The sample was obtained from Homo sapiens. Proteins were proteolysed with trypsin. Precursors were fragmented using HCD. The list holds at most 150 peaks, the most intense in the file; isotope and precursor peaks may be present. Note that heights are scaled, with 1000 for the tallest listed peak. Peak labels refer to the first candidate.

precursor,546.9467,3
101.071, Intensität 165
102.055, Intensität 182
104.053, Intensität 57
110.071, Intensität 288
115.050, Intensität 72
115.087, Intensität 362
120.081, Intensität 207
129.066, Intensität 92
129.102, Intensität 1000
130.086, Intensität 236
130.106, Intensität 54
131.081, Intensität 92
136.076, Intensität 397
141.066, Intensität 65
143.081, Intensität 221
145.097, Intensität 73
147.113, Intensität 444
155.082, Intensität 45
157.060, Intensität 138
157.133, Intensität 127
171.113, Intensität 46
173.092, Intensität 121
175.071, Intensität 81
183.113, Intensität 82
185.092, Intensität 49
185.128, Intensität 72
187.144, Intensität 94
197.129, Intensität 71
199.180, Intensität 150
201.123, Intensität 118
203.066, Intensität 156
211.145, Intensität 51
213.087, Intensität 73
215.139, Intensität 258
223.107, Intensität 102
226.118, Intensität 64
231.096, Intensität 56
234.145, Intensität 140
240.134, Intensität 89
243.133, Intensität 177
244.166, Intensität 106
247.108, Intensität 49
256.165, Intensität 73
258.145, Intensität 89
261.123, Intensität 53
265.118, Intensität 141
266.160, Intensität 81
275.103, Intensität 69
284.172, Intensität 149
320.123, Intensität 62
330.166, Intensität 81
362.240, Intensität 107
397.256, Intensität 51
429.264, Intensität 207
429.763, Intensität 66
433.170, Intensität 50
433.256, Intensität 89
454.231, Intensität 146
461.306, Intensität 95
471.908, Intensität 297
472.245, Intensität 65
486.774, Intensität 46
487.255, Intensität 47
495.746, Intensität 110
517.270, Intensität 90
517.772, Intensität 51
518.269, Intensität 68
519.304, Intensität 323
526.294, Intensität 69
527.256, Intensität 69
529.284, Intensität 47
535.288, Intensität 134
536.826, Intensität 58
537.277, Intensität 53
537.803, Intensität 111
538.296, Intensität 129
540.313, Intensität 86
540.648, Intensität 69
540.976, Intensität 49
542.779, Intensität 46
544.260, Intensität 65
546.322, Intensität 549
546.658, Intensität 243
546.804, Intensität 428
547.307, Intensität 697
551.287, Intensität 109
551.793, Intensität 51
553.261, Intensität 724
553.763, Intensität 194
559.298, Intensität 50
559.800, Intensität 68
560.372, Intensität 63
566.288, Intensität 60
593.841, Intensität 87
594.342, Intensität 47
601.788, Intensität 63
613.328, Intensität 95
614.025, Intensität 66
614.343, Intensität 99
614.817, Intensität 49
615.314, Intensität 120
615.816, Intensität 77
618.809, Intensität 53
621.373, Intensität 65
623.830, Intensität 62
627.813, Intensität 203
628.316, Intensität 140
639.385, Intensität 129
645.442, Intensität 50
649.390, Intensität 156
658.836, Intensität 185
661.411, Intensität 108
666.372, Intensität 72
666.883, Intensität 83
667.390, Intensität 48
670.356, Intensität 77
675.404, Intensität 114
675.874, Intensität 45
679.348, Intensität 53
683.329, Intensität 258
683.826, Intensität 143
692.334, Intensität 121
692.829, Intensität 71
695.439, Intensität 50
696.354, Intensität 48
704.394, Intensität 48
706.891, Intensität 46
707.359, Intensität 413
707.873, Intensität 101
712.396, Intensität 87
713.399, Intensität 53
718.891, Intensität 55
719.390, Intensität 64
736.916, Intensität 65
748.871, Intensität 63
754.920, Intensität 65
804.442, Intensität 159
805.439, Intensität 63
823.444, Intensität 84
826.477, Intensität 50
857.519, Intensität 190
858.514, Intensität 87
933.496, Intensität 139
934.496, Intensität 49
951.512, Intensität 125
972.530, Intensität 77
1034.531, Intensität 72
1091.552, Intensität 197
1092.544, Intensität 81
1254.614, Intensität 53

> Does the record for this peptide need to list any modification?
No, none.

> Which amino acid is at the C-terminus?
It is lysine (K).

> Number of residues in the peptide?
A total of 15 residues.

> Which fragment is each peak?
y1 +K at 147.113 | y2 +S at 234.145 | y3 +K at 362.240 | y4 +V at 461.306 | y5 +V at 560.372 | y6 +D at 675.404 | y7 +E at 804.442 | y8 +E at 933.496 | y9 +T at 1034.531 | y10 +G at 1091.552 | y11 +Y at 1254.614 | y11^2 at 627.813 | y12^2 +E at 692.334 | y13^2 +I at 748.871 | b2 +AA at 143.081 | b3 +I at 256.165 | y1-H2O at 129.102 | y1-NH3 at 130.086 | y10-H2O^2 at 537.277 | y11-H2O^2 at 618.809 | y12-H2O^2 at 683.329 | a2 at 115.087 | immonium E at 102.055 | immonium Y at 136.076 | y1-H2O isotope at 130.106 | y11^2 isotope at 628.316 | y12-H2O^2 isotope at 683.826 | y12^2 isotope at 692.829 | y7 isotope at 805.439 | y8 isotope at 934.496

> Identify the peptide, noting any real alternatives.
{"AAIEYGTEEDVVKSK": "99%"}

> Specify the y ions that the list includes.
y1, y2, y3, y4, y5, y6, y7, y8, y9, y10, y11, y12 and y13.